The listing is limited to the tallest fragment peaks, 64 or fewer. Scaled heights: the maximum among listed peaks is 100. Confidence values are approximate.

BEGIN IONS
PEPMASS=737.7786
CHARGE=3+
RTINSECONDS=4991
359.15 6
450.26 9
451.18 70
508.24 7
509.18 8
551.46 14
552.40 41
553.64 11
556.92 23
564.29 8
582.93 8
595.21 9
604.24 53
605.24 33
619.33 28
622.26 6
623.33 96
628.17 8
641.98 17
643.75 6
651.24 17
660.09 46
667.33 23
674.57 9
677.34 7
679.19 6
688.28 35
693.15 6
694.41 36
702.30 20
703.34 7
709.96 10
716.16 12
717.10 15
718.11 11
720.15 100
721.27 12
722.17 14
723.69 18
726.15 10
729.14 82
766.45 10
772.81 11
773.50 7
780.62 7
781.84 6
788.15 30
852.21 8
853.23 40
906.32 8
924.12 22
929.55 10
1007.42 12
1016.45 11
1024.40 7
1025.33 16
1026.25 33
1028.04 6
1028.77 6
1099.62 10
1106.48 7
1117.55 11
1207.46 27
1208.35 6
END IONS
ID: [+304.2071]-K[+304.2071]FLDGIYVSEK[+304.2071] (confidence 45%) or none of these (confidence 55%)
Measured neutral mass: 2210.314 Da
What each peak is: 451.18 -> y1, 667.33 -> y3, 766.45 -> y4, 929.55 -> y5, 1099.62 -> y7, 556.92 -> b4++, 641.98 -> b6++, 723.69 -> b7++

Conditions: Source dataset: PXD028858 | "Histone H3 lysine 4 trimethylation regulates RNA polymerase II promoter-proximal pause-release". The biological source of the sample is Mus musculus. Experimental condition: strain: E14 embryonic stem cells, DPY30-mAID; material: cells; extract: immunoprecipitate; mixed conditions: vehicle (DMSO) 0 h and auxin 8 h; anti-RNA polymerase II and IgG control pull-downs. The proteins were cleaved with trypsin. The mass spectrometer used was Orbitrap Fusion Lumos, with CID as the fragmentation method. Low-resolution MS/MS; allow 0.5 m/z on fragment masses.